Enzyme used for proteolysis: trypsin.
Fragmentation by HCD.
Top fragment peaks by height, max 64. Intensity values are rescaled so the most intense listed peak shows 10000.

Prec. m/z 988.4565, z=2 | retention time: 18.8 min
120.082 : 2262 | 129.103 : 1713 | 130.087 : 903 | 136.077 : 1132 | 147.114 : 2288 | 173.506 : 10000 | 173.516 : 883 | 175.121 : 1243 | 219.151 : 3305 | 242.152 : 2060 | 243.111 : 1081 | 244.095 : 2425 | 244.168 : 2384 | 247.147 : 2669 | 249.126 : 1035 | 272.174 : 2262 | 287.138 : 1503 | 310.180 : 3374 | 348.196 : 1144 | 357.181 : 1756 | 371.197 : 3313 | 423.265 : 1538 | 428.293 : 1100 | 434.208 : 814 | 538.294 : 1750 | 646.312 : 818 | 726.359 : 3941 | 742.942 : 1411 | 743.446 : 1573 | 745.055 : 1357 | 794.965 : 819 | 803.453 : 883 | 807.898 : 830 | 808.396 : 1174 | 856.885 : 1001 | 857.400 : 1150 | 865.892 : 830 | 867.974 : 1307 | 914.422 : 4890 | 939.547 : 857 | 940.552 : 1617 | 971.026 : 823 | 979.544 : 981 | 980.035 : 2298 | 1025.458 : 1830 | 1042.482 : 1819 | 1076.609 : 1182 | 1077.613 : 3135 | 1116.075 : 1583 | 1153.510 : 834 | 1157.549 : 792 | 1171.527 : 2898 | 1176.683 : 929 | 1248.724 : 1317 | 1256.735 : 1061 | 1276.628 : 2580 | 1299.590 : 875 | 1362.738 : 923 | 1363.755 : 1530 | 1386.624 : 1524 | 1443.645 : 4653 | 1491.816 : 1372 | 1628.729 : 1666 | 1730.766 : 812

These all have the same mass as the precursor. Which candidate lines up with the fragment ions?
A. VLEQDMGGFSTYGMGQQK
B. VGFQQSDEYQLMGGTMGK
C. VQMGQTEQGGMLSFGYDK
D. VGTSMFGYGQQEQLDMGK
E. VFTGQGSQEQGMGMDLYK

The peptide is VFTGQGSQEQGMGMDLYK (E). b and y ions matched to peaks: 1 for A, 1 for B, 1 for C, 1 for D and 15 for E.

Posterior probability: 99%
Labelled peaks: immonium F = 120.082, y1-H2O = 129.103, y1-NH3 = 130.087, immonium Y = 136.077, y1 = 147.114, a2 = 219.151, int. GQG = 243.111, b2 = 247.147, int. FT = 249.126, int. TGQ = 287.138, y2 = 310.180, b3 = 348.196, y3 = 423.265, int. FTGQ = 434.208, y4 = 538.294, y6 = 726.359, y16-NH3++ = 856.885, y7 = 857.400, y8 = 914.422, y9-NH3 = 1025.458, y9 = 1042.482, y10-H2O = 1153.510, y10 = 1171.527, y11 = 1299.590, y12 = 1386.624, y13 = 1443.645, y15 = 1628.729